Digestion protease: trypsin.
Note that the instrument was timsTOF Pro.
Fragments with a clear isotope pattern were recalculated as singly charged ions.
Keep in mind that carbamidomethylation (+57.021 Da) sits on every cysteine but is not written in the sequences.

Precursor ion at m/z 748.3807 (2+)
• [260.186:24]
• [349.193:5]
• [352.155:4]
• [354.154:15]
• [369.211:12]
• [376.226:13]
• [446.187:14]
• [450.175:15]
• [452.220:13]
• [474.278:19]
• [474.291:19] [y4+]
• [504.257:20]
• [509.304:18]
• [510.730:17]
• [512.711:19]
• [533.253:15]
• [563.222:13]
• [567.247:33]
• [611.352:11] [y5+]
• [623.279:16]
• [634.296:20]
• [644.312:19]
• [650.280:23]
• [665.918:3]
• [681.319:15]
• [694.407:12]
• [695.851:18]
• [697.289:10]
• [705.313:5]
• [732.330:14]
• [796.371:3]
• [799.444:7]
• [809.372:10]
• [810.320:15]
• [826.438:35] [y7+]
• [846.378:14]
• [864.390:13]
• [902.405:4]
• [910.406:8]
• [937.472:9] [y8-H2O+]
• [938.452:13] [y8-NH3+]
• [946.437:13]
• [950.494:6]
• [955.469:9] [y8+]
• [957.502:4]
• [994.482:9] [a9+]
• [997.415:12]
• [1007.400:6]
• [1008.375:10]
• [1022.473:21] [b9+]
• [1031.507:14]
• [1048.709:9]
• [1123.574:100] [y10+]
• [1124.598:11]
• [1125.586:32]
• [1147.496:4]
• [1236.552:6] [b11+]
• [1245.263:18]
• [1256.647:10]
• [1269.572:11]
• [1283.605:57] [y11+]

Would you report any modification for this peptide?
Modifications to report: none.

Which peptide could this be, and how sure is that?
VLCPAETNHVDIK [secure, 99%]